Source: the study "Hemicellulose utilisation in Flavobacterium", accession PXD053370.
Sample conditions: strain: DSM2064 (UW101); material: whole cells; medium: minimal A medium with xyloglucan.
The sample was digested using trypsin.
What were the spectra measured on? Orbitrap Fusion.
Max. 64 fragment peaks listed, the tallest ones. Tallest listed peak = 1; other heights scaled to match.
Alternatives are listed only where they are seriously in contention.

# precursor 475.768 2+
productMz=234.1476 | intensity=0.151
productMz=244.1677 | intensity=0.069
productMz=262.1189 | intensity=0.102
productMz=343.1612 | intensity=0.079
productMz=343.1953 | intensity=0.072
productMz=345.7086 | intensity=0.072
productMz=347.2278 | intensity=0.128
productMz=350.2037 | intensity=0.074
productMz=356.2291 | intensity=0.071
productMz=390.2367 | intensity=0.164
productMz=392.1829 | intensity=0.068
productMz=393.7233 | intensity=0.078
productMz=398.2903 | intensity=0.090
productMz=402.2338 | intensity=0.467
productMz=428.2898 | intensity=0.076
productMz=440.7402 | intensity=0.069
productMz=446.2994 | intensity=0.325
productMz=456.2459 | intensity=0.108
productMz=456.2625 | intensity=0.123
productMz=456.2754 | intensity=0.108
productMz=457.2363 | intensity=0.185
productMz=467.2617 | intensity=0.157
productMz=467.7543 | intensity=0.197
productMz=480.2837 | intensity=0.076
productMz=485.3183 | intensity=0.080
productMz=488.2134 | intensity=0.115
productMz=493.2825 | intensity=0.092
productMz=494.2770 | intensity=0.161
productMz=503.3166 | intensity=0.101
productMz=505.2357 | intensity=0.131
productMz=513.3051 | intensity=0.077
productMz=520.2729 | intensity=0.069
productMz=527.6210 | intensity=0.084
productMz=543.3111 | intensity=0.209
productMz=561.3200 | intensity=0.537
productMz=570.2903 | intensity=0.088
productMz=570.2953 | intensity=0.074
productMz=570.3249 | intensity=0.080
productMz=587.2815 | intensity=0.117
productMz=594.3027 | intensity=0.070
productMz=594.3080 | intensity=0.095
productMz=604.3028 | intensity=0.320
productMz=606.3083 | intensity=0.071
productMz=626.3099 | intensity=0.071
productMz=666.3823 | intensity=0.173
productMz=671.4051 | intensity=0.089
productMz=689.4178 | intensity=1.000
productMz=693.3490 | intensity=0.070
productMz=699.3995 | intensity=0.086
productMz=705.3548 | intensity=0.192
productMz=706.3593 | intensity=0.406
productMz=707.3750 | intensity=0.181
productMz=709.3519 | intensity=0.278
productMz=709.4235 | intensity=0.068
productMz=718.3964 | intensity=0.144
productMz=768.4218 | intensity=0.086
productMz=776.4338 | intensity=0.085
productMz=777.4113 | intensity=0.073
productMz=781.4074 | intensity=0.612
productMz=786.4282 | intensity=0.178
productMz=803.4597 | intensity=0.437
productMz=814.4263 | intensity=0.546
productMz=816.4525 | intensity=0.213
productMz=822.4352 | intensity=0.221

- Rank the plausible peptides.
  1. FNKDVLSK (prob. 0.99)

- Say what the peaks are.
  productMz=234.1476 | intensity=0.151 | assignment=y2
productMz=244.1677 | intensity=0.069 | assignment=?
productMz=262.1189 | intensity=0.102 | assignment=b2
productMz=343.1612 | intensity=0.079 | assignment=?
productMz=343.1953 | intensity=0.072 | assignment=internal-KDV
productMz=345.7086 | intensity=0.072 | assignment=?
productMz=347.2278 | intensity=0.128 | assignment=y3
productMz=350.2037 | intensity=0.074 | assignment=?
productMz=356.2291 | intensity=0.071 | assignment=?
productMz=390.2367 | intensity=0.164 | assignment=?
productMz=392.1829 | intensity=0.068 | assignment=?
productMz=393.7233 | intensity=0.078 | assignment=y7-NH3^2
productMz=398.2903 | intensity=0.090 | assignment=?
productMz=402.2338 | intensity=0.467 | assignment=y7^2
productMz=428.2898 | intensity=0.076 | assignment=y4-H2O
productMz=440.7402 | intensity=0.069 | assignment=?
productMz=446.2994 | intensity=0.325 | assignment=y4
productMz=456.2459 | intensity=0.108 | assignment=?
productMz=456.2625 | intensity=0.123 | assignment=?
productMz=456.2754 | intensity=0.108 | assignment=?
productMz=457.2363 | intensity=0.185 | assignment=internal-NKDV
productMz=467.2617 | intensity=0.157 | assignment=precursor-NH3^2
productMz=467.7543 | intensity=0.197 | assignment=?
productMz=480.2837 | intensity=0.076 | assignment=?
productMz=485.3183 | intensity=0.080 | assignment=?
productMz=488.2134 | intensity=0.115 | assignment=b4-NH3
productMz=493.2825 | intensity=0.092 | assignment=?
productMz=494.2770 | intensity=0.161 | assignment=?
productMz=503.3166 | intensity=0.101 | assignment=?
productMz=505.2357 | intensity=0.131 | assignment=b4
productMz=513.3051 | intensity=0.077 | assignment=?
productMz=520.2729 | intensity=0.069 | assignment=?
productMz=527.6210 | intensity=0.084 | assignment=?
productMz=543.3111 | intensity=0.209 | assignment=y5-H2O
productMz=561.3200 | intensity=0.537 | assignment=y5
productMz=570.2903 | intensity=0.088 | assignment=?
productMz=570.2953 | intensity=0.074 | assignment=?
productMz=570.3249 | intensity=0.080 | assignment=?
productMz=587.2815 | intensity=0.117 | assignment=b5-NH3
productMz=594.3027 | intensity=0.070 | assignment=?
productMz=594.3080 | intensity=0.095 | assignment=?
productMz=604.3028 | intensity=0.320 | assignment=b5
productMz=606.3083 | intensity=0.071 | assignment=?
productMz=626.3099 | intensity=0.071 | assignment=?
productMz=666.3823 | intensity=0.173 | assignment=?
productMz=671.4051 | intensity=0.089 | assignment=y6-H2O
productMz=689.4178 | intensity=1.000 | assignment=y6
productMz=693.3490 | intensity=0.070 | assignment=?
productMz=699.3995 | intensity=0.086 | assignment=?
productMz=705.3548 | intensity=0.192 | assignment=?
productMz=706.3593 | intensity=0.406 | assignment=?
productMz=707.3750 | intensity=0.181 | assignment=?
productMz=709.3519 | intensity=0.278 | assignment=?
productMz=709.4235 | intensity=0.068 | assignment=?
productMz=718.3964 | intensity=0.144 | assignment=?
productMz=768.4218 | intensity=0.086 | assignment=?
productMz=776.4338 | intensity=0.085 | assignment=?
productMz=777.4113 | intensity=0.073 | assignment=?
productMz=781.4074 | intensity=0.612 | assignment=?
productMz=786.4282 | intensity=0.178 | assignment=b7-H2O
productMz=803.4597 | intensity=0.437 | assignment=y7
productMz=814.4263 | intensity=0.546 | assignment=?
productMz=816.4525 | intensity=0.213 | assignment=?
productMz=822.4352 | intensity=0.221 | assignment=?

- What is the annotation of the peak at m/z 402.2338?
  m/z 402.2338 = y7^2; the last 7 residues (NKDVLSK), charge 2+.

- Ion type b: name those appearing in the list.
  b2, b4 and b5.